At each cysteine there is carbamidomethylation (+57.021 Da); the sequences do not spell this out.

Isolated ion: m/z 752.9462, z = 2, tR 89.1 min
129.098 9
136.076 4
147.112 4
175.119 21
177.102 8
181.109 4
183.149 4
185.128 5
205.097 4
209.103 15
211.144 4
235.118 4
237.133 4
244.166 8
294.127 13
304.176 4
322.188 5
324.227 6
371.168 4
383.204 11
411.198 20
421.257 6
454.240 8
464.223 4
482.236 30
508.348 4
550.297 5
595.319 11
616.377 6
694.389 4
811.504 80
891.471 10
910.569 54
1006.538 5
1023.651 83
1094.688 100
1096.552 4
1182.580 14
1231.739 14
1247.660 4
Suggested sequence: SSVHAIVPLLLAER - fairly high, 90%
Modifications: none
Molecular formula: C68H117N19O19
Calculated mass: 1503.8773 Da
Precursor error: +0.4 ppm
Protein: NADH dehydrogenase [ubiquinone] 1 alpha subcomplex subunit 13 (g.11480, A0A1B6GM73)
Location: 66-79
Neutral mass: 1503.878 Da
Assigned peaks:
mz,ion
175.12,y1
811.50,y7
910.57,y8
1023.65,y9
1094.69,y10
1231.74,y11
616.38,y11^2
411.20,b4
482.24,b5
595.32,b6
694.39,b7
464.22,b5-H2O
383.20,a4
454.24,a5
181.11,int HA-CO
183.15,int PL-CO
185.13,int AI
209.10,int HA
211.14,int PL
237.13,int VH
322.19,int HAI
324.23,int PLL
421.26,int VHAI
508.35,int PLLLA

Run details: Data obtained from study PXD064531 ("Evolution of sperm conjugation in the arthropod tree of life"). Recorded for this sample: organism: Cuerna striata; material: spermatostyles (pooled from several males); extract: SDS-PAGE gel slice, in-gel tryptic digest; fraction: gel slice 3. Digestion was done with trypsin. Data were collected on Orbitrap Fusion Lumos.